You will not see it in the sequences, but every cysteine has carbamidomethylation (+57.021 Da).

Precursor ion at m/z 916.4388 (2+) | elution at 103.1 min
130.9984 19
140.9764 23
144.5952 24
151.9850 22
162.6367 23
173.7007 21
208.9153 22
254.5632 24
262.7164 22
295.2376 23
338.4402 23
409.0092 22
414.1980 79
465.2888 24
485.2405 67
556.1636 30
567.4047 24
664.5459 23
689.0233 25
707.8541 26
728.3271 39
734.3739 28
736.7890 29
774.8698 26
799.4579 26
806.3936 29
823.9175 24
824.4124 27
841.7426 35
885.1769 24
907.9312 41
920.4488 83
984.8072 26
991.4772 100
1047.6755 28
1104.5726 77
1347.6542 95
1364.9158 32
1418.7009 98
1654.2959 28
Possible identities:
1. ANK[Succinyl]ADQLANDTENSIK - 20%
2. ANK[Succinyl]ADQLANDTENSLK - 20%
Leucine and isoleucine cannot be told apart here.
Precursor neutral mass: 1830.863 Da
Peak identities (best match): 414.1980 b3 | 485.2405 b4 | 728.3271 b6 | 806.3936 y7 | 823.9175 y14++ | 824.4124 y14++ M+1 | 907.9312 parent-NH3++ | 920.4488 y8 | 991.4772 y9 | 1104.5726 y10 | 1347.6542 y12 | 1418.7009 y13

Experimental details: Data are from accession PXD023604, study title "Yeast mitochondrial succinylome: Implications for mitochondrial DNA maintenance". Sample origin: Saccharomyces cerevisiae. Experimental condition: material: mitochondria (mitoplasts); genotype: wild type; extract: anti-succinyllysine enrichment. Digest: trypsin. Instrument: LTQ Orbitrap Elite (fragmentation by HCD).